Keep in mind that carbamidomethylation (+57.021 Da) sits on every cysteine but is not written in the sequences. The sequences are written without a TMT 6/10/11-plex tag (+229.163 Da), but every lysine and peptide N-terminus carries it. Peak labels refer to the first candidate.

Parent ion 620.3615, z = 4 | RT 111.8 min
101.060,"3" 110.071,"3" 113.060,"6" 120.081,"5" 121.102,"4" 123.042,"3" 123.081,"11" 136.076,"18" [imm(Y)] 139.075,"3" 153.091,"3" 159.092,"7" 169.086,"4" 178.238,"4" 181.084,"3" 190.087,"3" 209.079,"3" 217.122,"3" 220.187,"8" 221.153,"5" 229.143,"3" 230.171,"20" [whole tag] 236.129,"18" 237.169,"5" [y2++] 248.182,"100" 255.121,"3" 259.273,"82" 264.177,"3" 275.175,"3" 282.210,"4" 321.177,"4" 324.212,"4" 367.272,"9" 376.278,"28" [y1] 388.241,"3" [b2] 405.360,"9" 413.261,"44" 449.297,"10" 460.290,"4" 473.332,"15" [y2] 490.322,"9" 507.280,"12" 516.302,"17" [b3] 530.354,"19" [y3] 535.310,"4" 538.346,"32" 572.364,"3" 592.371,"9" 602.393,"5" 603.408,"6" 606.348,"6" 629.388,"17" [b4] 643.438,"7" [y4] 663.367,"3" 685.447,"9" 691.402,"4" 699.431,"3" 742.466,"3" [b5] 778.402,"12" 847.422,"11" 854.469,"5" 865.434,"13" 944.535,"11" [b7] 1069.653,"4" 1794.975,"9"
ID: SAQILSDLTNYTSIVLGPK
How sure: near certain, 99%
Other possibilities: none found
Modified residues: only the fixed ones
Calculated mass: 2477.4147 Da
Backbone bonds with an ion: 9 of 18
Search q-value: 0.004
Taxon: Bacillus subtilis

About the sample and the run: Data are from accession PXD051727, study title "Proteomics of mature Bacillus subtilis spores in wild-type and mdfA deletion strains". Species sampled: Bacillus subtilis PY79. Recorded for this sample: strain: PY79; material: mature spores; extract: high pH reversed-phase peptide fraction; fraction: 8. Proteolytic enzyme: trypsin. Acquisition was done on Orbitrap Fusion.